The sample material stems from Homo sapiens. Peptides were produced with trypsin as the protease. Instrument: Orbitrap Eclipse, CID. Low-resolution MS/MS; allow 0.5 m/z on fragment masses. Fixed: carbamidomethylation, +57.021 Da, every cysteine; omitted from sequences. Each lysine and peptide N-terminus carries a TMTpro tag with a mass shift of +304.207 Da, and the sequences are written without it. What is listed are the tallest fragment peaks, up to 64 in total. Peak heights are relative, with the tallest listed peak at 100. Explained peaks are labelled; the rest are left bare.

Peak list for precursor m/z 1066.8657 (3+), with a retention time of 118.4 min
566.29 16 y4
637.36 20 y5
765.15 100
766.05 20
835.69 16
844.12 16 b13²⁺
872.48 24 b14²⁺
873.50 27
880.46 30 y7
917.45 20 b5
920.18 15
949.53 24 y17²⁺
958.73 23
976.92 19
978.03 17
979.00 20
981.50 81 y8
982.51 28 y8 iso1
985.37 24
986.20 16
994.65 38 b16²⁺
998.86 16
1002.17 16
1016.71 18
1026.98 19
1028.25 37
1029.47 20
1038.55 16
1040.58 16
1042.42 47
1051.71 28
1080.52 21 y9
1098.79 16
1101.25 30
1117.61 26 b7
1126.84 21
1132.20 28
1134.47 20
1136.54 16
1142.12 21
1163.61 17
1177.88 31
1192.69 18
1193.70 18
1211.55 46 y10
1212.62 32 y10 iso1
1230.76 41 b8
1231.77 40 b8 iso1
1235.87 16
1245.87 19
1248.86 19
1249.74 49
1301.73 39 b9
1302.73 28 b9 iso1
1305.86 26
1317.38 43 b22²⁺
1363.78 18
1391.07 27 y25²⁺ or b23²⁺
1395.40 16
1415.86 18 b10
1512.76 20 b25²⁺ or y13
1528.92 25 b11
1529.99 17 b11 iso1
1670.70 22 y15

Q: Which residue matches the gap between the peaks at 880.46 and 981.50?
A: That is a gap of 101.04, so it matches threonine (T) (residue mass 101.05).

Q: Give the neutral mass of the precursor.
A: 3197.575 Da [(m/z − 1.00728) × 3].

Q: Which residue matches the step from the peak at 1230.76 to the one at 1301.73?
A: Here the gap is 70.97, a match for alanine (A) with its residue mass of 71.04.

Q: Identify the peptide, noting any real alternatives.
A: LQELESLIANLGTGDEMVTDQAFEDR [99%]

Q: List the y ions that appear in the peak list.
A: y4, y5, y7, y8, y9, y10, y15 and y17.